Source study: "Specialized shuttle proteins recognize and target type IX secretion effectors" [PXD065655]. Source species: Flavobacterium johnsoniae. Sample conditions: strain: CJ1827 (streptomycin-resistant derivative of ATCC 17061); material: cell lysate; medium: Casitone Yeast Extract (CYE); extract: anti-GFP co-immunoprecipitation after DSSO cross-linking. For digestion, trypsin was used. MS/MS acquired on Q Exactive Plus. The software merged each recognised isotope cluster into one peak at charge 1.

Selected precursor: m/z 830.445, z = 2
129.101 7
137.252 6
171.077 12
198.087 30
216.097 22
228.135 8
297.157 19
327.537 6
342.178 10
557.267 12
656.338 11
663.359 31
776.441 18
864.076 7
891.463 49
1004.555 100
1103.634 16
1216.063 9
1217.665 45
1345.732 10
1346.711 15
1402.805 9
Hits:
- [Carbamidomethyl]-GTVQNVLDLNQFVR, fair
Precursor neutral mass: 1658.875 Da
Annotation: 1004.555 [y8] | 891.463 [y7] | 1217.665 [y10] | 663.359 [y5] | 198.087 [b2-18] | 216.097 [b2] | 297.157 [b3-18] | 776.441 [y6] | 1103.634 [y9] | 557.267 [b5] | 656.338 [b6] | 342.178 [int VQN] | 1345.732 [y11] | 228.135 [int VQ]